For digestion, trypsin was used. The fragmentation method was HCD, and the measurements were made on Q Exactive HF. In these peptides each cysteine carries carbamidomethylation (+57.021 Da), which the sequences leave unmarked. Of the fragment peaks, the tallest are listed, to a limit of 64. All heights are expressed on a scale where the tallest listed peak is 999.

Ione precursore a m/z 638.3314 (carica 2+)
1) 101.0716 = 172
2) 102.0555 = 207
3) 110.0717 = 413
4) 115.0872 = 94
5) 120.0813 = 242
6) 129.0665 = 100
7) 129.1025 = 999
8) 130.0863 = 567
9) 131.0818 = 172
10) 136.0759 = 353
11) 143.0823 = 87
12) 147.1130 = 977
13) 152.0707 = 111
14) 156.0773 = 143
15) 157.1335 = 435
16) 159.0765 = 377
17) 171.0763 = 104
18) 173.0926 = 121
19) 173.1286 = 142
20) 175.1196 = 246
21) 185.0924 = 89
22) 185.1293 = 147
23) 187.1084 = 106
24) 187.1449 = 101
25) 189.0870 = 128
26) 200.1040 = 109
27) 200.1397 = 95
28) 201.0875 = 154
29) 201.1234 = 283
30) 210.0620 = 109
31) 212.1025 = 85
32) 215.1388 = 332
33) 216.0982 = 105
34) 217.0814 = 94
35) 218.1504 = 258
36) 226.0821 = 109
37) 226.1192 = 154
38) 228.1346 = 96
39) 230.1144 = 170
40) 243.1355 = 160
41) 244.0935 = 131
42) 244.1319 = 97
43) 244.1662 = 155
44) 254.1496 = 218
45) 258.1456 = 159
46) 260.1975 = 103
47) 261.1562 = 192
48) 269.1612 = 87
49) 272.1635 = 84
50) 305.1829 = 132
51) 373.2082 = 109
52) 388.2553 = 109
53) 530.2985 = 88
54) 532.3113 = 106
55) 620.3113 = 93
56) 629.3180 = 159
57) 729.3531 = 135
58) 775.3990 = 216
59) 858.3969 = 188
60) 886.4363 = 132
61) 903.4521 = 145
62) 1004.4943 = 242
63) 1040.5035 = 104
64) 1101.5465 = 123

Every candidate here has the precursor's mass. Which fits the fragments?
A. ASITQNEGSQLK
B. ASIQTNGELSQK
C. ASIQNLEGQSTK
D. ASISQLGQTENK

Answer A: ASITQNEGSQLK. Number of matched b and y ions: 10 for A, 5 for B, 4 for C and 5 for D.

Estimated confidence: confident
Assignments: {"y1": 147.1130, "y2": 260.1975, "y3": 388.2553, "y5": 532.3113, "y7": 775.3990, "y8": 903.4521, "y9": 1004.4943, "b2": 159.0765, "b3": 272.1635, "b4": 373.2082, "y1-18": 129.1025, "y1-17": 130.0863, "y8-17": 886.4363, "b3-18": 254.1496, "a2": 131.0818, "a3": 244.1662, "precursor-18(2+)": 629.3180, "immonium Q": 101.0716, "immonium E": 102.0555}